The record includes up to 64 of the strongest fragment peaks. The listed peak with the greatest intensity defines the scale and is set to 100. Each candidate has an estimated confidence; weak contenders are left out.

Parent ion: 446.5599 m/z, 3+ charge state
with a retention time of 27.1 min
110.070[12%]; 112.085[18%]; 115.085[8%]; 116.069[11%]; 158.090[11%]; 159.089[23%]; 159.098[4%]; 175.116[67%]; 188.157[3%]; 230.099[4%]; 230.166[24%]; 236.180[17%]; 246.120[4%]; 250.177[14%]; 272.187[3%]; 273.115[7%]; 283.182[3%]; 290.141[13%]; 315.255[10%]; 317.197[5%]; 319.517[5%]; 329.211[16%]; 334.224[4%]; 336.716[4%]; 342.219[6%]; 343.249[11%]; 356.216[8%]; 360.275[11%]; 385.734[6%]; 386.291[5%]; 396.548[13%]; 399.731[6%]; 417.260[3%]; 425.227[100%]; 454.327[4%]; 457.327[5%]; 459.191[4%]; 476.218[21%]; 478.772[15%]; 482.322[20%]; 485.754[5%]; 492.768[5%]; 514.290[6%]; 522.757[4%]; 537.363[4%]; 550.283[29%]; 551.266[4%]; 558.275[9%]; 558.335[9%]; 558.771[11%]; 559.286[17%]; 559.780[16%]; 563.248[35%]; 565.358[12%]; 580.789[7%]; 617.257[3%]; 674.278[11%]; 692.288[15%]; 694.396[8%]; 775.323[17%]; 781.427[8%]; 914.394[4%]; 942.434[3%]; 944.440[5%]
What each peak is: 175.116 -> y1 +R; 290.141 -> y2 +D; 476.218 -> y3 +W; 563.248 -> y4 +S; 692.288 -> y5 +E; 343.249 -> b1 +(tmt)-L; 250.177 -> b2++ +R; 158.090 -> y1-NH3; 273.115 -> y2-NH3; 459.191 -> y3-NH3; 230.099 -> y3-NH3++; 674.278 -> y5-H2O; 775.323 -> y6-CH4SO; 482.322 -> b2-NH3; 315.255 -> a1; 425.227 -> precursor-CH4SO+++; 112.085 -> Imm-R-NH3; 159.089 -> Imm-W; 230.166 -> intact tag
Sequence: (tmt)-LRM(ox)ESWDR (confidence 99%)
PTMs: a TMT 6/10/11-plex tag on the N-terminus and oxidation on M3
Calculated mass: 1336.6761 Da
Bonds covered: 7 of 7
Source protein: NADH dehydrogenase [ubiquinone] 1 beta subcomplex subunit 9 (Ndufb9, Q9CQJ8)
Taxon: Mus musculus
Measured neutral mass: 1336.658 Da
Order not fixed by the main ion series: none

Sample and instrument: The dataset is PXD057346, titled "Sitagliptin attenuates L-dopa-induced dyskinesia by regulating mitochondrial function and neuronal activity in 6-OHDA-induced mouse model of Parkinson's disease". In terms of species, the sample is from Mus musculus. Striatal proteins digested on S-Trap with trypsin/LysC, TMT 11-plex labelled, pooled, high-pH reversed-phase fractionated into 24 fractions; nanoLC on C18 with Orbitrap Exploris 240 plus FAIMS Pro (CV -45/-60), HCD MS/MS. The sample: run type: fraction series; material: striatum; mixed conditions: vehicle + L-dopa and sitagliptin + L-dopa; fraction: fraction 01. Peptides were generated by digestion with trypsin. Acquisition details: instrument Orbitrap Exploris 240, fragmentation HCD.